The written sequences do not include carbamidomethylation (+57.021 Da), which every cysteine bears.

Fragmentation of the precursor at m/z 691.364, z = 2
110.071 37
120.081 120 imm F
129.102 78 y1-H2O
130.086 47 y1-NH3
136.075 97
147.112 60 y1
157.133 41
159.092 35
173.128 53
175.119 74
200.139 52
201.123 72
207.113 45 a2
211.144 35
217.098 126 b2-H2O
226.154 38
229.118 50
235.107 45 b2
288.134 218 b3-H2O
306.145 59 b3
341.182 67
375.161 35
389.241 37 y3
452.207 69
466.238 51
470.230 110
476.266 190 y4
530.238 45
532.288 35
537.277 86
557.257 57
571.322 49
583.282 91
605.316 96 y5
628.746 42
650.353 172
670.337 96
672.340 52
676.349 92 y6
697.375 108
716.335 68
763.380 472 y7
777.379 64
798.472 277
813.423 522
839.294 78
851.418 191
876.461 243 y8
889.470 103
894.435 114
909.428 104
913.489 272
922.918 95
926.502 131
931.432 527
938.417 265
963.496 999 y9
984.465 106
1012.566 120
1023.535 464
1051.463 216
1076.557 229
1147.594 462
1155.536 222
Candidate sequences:
- FSALSLSAESLEK: confident
Chemical formula: C61H100N14O22
Theoretical neutral mass: 1380.7137 Da
Share of listed intensity explained: 31%
From protein: 1-(5-phosphoribosyl)-5-[(5-phosphoribosylamino)methylideneamino] imidazole-4-carboxamide isomerase HISN3, chloroplastic (PPAR00522_LOCUS1369, A0A7S0YA08)
Residues: 196-208
Observed mass: 1380.713 Da
Residues whose order the peaks leave open: F1-S2, L11-E12

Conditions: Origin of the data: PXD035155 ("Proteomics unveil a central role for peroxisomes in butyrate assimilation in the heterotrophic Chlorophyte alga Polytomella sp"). Organism: Polytomella sp. SAG 198.80. Conditions of this sample: strain: SAG 198.80; material: cells; medium: HBP medium with butyrate (1 gC/L); time: exponential growth phase. Proteins were proteolysed with trypsin. Tandem mass spectra were obtained on Q Exactive HF.